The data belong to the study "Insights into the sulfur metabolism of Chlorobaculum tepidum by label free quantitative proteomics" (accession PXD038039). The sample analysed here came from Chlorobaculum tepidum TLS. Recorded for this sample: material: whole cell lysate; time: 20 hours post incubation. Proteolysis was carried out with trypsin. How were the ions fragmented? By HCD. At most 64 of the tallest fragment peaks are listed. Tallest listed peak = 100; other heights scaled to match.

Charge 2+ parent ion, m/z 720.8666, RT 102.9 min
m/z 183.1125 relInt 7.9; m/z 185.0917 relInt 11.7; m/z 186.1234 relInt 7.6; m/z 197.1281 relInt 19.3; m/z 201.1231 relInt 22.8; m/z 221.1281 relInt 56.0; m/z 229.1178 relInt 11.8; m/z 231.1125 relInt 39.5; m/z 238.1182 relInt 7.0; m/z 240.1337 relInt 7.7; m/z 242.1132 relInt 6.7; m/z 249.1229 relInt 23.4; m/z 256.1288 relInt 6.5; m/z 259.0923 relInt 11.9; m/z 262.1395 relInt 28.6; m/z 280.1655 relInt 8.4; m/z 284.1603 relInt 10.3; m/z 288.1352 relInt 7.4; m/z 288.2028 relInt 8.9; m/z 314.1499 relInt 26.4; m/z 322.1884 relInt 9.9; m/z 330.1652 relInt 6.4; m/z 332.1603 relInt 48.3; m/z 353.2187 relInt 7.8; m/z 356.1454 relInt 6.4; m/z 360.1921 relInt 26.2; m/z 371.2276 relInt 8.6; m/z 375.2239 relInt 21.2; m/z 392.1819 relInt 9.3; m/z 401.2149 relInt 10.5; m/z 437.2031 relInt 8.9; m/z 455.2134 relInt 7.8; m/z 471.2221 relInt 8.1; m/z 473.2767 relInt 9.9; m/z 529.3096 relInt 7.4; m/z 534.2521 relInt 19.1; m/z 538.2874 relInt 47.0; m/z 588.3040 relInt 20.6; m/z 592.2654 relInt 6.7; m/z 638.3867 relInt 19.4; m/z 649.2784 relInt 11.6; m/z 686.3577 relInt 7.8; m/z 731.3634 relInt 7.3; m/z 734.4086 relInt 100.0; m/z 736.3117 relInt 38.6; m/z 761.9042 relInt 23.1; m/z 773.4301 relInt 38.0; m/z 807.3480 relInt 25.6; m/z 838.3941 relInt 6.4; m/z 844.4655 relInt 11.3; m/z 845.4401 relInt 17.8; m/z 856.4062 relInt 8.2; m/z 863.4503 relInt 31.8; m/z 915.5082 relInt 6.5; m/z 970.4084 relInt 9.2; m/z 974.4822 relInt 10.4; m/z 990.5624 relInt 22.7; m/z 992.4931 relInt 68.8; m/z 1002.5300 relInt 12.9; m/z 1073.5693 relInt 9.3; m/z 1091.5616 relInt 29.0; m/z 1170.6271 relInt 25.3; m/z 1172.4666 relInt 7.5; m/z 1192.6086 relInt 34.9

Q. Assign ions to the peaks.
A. 262.1395 = y2, 375.2239 = y3, 538.2874 = y4, 734.4086 = y6, 863.4503 = y7, 992.4931 = y8, 1091.5616 = y9, 1192.6086 = y10, 249.1229 = b2, 845.4401 = y7-H2O, 974.4822 = y8-H2O, 231.1125 = b2-H2O, 332.1603 = b3-H2O, 221.1281 = a2, 183.1125 = internal TV-H2O, 197.1281 = internal PV, 201.1231 = internal TV, 229.1178 = internal VE, 259.0923 = internal EE, 330.1652 = internal TVE, 356.1454 = internal EEP, 360.1921 = internal PVY, 392.1819 = internal YLD, 455.2134 = internal VEEP, 473.2767 = internal PVYL, 588.3040 = internal PVYLD

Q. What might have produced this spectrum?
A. FTTVEEPVYLDK
Confidence in the match: 99%

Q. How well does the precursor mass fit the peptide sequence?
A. Computed m/z 720.8665, giving +0.2 ppm error.

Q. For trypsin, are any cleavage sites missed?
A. No site was missed.

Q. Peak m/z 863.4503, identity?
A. That's y7 at m/z 863.4503, in other words the last 7 residues (EPVYLDK), charge 1+.

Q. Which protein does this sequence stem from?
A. Adenosylcobinamide kinase (cobP, Q8KDU9), residues 57 to 68.